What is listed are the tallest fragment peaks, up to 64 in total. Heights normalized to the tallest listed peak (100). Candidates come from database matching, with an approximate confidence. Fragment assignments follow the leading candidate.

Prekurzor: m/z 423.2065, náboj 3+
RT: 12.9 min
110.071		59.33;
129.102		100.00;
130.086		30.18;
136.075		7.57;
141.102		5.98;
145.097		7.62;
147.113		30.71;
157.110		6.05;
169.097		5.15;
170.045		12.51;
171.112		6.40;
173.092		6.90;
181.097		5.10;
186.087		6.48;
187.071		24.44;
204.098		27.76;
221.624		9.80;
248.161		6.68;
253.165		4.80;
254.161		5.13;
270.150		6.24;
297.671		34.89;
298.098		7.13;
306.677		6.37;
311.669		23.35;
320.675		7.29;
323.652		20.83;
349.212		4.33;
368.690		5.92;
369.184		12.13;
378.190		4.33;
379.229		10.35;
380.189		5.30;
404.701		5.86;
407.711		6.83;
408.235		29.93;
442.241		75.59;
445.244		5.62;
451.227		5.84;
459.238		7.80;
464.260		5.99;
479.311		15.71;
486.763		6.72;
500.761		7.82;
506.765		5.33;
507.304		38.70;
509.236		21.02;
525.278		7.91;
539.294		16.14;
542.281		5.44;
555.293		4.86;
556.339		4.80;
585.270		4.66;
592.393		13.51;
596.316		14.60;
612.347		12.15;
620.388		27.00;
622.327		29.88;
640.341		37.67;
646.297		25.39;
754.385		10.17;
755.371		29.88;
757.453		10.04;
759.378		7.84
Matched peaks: -
Possible sequences: unknown
Measured neutral mass: 1266.598 Da

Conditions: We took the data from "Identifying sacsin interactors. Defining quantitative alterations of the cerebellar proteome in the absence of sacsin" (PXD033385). The study's record names Homo sapiens and Mus musculus. Conditions of this sample: strain: C57BL/6; material: cerebellum; genotype: Sacs knockout; extract: whole tissue lysate (8 M urea); method: Orbitrap Exploris 480. Protein cleavage by trypsin. The fragmentation method was HCD.